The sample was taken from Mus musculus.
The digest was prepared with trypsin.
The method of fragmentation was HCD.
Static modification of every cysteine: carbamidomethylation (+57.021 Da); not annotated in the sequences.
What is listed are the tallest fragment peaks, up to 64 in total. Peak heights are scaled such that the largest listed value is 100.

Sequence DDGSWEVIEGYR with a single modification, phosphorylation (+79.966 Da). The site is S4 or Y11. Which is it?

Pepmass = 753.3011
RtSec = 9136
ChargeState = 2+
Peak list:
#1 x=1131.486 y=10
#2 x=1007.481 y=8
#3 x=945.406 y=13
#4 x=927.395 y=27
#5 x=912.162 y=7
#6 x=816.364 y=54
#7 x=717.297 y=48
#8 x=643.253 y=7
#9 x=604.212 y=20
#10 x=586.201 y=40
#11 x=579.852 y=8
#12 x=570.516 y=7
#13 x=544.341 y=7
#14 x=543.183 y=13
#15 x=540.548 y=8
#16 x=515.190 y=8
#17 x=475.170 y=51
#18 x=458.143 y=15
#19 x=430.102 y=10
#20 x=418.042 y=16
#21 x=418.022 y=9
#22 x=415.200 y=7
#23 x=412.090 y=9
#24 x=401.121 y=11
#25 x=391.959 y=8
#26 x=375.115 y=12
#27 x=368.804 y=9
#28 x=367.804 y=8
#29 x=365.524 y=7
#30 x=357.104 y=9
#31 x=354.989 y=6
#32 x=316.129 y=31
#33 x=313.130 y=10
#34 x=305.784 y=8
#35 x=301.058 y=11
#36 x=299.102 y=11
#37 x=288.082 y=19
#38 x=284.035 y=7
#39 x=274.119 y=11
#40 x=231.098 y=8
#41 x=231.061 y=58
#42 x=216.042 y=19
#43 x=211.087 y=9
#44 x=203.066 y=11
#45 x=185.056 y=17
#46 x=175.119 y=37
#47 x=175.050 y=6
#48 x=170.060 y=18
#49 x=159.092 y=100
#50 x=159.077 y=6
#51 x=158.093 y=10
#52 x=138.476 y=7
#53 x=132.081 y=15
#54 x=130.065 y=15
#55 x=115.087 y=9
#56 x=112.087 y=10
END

The site is Y11, that is, DDGSWEVIEGY[Phospho]R. Ion evidence (y(3)+ at 475.170, y(5)+ at 717.297 and y(6)+ at 816.364) fits Y11, not S4.

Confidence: 99%
Matched peaks: 112.087 -> Imm-R-NH3; 158.093 -> y(1)-NH3+; 159.092 -> Imm-W; 175.119 -> y(1)+; 203.066 -> a(2)+; 216.042 -> Imm-Y(ph); 231.061 -> b(2)+; 274.119 -> int. SW; 288.082 -> b(3)+; 301.058 -> int. GY[Phospho]; 316.129 -> int. WE; 357.104 -> b(4)-H2O+; 375.115 -> b(4)+; 401.121 -> y(2)-NH3+; 412.090 -> int. EGY[Phospho]-H2O; 415.200 -> int. WEV; 430.102 -> int. EGY[Phospho]; 458.143 -> y(3)-NH3+; 475.170 -> y(3)+; 543.183 -> b(5)-H2O+; 586.201 -> y(4)-H2O+; 604.212 -> y(4)+; 717.297 -> y(5)+; 816.364 -> y(6)+; 927.395 -> y(7)-H2O+; 945.406 -> y(7)+; 1131.486 -> y(8)+